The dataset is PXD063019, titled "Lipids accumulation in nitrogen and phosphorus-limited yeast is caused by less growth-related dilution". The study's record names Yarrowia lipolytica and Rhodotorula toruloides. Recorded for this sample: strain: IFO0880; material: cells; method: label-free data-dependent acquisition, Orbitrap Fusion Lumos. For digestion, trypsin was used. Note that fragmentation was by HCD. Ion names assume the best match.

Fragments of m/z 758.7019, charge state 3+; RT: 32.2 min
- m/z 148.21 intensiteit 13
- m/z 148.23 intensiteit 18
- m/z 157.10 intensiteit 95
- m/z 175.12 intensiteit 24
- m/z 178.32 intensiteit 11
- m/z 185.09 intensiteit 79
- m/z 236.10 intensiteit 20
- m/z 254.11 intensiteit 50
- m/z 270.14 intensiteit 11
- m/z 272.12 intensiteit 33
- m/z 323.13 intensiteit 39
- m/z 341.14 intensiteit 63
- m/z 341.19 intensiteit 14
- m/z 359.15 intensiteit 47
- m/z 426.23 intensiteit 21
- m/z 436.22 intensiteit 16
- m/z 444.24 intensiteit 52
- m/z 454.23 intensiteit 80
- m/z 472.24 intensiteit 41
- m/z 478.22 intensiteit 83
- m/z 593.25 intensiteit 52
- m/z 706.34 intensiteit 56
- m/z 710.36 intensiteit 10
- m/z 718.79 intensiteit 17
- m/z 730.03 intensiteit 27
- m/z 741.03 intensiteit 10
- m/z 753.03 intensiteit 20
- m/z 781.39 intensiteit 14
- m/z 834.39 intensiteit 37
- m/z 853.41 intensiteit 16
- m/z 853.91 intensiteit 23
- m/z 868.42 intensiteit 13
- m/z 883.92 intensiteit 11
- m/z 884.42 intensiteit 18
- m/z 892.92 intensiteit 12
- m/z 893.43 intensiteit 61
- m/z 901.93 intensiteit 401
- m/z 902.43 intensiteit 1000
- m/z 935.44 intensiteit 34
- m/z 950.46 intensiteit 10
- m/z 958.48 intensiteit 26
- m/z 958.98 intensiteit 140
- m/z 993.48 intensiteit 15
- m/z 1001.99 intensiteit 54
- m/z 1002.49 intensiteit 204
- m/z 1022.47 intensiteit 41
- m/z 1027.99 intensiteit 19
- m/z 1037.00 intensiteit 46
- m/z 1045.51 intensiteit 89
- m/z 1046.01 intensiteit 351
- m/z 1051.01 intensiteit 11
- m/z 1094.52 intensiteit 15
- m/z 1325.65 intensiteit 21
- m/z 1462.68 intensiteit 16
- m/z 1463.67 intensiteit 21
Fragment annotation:
- y1, 175.12
- y4, 478.22
- y5, 593.25
- y6, 706.34
- y7, 834.39
- y8, 935.44
- y9, 1022.47
- y14, 1462.68
- y16++, 853.41
- y17++, 901.93
- y18++, 958.48
- y19++, 1001.99
- y20++, 1045.51
- b2, 185.09
- b3, 272.12
- b4, 359.15
- b5, 472.24
- y17-H2O++, 892.92
- y17-NH3++, 893.43
- y19-NH3++, 993.48
- y20-NH3++, 1037.00
- b3-H2O, 254.11
- b4-H2O, 341.14
- b5-H2O, 454.23
- a2, 157.10
- a5, 444.24
- p-NH3+++, 753.03
- int PSR, 341.19
- y16++ isotope, 853.91
First choice: SPSSLPSRPASNASTQIDSSER
ID confidence: 60%
Other contenders: SPSSLPSRPASNASTQLDSSER (35%)